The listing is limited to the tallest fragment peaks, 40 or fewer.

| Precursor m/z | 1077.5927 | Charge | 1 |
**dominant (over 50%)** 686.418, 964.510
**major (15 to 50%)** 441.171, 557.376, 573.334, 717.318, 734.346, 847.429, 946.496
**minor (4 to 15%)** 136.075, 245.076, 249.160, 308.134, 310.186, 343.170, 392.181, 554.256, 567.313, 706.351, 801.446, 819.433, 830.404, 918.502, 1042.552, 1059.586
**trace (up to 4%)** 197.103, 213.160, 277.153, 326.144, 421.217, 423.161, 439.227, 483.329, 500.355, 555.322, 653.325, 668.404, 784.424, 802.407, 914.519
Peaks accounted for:
mz,ion
500.355,y4
557.376,y5 +G
686.418,y6 +E
801.446,y7 +D
277.153,b2 +YI
392.181,b3 +D
734.346,b6 +EGR
847.429,b7 +L
946.496,b8 +V
213.160,y2-H2O
483.329,y4-NH3
668.404,y6-H2O
784.424,y7-NH3
717.318,b6-NH3
830.404,b7-NH3
249.160,a2
706.351,a6
819.433,a7
918.502,a8
1059.586,parent-H2O
245.076,int(DE)
343.170,int(EGR)
136.075,immonium Y
Interpretation: YIDEGRLVL, 0.99
Modified residues: none | Monoisotopic mass: 1076.5866 Da | Intensity explained: 69% | Bond coverage: 7 of 8 | Protein match: Sterol O-acyltransferase 1 (SOAT1, P35610) | Protein's organism: Homo sapiens | Measured neutral mass: 1076.585 Da | Stretches of unproven order: Y1-I2

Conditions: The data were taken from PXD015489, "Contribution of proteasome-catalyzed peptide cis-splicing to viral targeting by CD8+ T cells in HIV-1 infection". The sample is from Homo sapiens. Sample details: strain: CD4.221 HLA-C*03:03 transfectant; material: B cell line cells; treatment: HIV-1 NL4-3 infection; extract: HLA class I-bound peptides (W6/32 immunoprecipitation). The spectra come from peptides that were not subjected to protease digestion. Measurements were performed with Orbitrap Fusion Lumos as the instrument.